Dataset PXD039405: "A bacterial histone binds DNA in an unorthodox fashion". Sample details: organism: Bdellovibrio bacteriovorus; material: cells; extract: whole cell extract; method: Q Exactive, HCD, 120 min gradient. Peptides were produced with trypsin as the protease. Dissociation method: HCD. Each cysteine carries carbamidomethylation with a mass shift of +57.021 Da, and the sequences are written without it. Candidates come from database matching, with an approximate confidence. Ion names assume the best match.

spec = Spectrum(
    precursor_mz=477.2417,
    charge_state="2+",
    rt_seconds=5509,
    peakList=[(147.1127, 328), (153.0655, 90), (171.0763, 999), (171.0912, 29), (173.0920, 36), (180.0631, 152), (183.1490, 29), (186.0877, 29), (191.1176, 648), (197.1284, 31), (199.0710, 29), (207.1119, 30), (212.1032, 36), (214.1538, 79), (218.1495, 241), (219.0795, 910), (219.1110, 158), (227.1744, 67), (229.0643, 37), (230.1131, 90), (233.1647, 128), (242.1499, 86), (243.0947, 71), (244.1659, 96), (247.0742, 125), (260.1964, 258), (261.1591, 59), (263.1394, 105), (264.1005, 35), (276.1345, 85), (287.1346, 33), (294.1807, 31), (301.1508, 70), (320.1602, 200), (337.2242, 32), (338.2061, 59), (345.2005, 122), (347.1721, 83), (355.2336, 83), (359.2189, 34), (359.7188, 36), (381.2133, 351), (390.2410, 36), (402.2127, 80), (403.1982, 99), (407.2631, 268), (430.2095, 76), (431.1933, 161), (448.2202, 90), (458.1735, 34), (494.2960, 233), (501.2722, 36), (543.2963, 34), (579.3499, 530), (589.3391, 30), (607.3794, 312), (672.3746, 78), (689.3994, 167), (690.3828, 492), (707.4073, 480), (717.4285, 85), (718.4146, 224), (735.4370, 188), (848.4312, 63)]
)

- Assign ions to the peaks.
  147.1127 → y1
219.0795 → a2
229.0643 → b2-H2O
247.0742 → b2
260.1964 → y2
301.1508 → int(QTA)
320.1602 → int(TAF)
345.2005 → y6-H2O²⁺
390.2410 → y3-NH3
407.2631 → y3
448.2202 → int(QTAF)
458.1735 → b4-H2O
579.3499 → y5
689.3994 → y6-H2O
690.3828 → y6-NH3
707.4073 → y6

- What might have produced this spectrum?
  DMQTAFLK [99%]
Likely interfering peptide: AFQILYAK (2+, m/z 477.28): y2 218.1495, b2 219.1110, b3 347.1721, y3 381.2133, y4 494.2960, y5 607.3794, y6 735.4370